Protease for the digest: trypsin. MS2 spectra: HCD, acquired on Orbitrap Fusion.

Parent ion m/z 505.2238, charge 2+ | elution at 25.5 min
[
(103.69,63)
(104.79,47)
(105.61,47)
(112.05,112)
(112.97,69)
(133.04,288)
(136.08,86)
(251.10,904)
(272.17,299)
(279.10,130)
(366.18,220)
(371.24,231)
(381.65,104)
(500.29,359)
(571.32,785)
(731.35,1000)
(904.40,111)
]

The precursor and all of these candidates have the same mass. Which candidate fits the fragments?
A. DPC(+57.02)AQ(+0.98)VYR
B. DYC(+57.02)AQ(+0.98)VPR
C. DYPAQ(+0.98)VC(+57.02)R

Answer: B (DYC(+57.02)AQ(+0.98)VPR).

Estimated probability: 0.99
Labelled peaks:
* 272.17 = y2
* 371.24 = y3
* 500.29 = y4
* 571.32 = y5
* 731.35 = y6
* 366.18 = y6 2+
* 279.10 = b2
* 251.10 = a2
* 133.04 = Imm-C(cam)
* 136.08 = Imm-Y